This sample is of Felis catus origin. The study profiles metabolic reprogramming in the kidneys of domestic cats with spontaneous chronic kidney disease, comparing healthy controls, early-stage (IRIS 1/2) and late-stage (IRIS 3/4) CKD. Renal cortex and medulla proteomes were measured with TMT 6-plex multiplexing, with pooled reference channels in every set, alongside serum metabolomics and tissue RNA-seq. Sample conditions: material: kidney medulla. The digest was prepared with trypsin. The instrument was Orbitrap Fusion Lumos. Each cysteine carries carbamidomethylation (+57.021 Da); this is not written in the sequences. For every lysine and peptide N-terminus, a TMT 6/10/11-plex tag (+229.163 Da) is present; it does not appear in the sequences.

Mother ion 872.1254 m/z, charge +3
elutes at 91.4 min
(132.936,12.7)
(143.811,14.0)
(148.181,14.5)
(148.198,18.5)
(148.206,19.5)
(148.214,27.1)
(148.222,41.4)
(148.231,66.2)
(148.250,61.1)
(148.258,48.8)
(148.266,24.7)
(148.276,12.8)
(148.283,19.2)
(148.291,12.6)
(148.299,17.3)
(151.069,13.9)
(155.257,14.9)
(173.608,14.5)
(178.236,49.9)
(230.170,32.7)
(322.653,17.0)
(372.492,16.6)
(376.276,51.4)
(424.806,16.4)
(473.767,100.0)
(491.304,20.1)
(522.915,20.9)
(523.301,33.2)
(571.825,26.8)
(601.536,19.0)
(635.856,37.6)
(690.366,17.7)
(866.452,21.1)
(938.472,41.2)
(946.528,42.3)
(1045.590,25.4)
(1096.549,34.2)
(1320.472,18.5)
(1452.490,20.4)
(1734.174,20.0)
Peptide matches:
- KEDDVPQFTSAGENFDK, probability 99%
Modifications: only the fixed ones; Calculated mass: 2613.3531 Da; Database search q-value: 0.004; From protein: Cytosol aminopeptidase (LAP3, A0ABI7ZES9); Position in protein: 45-61; Protein's organism: Felis catus; Cleavage: one end was not made by the enzyme; Order not shown by the fragments: K1-D4, F8-T9, S10-A11, G12-F15
Peak assignments: 376.276 = y1; 491.304 = y2; 938.472 = y6; 1096.549 = y8; 946.528 = b4; 473.767 = b4++; 1045.590 = b5; 523.301 = b5++; 571.825 = b6++; 635.856 = b7++; 866.452 = prec-NH3+++; 230.170 = tag ion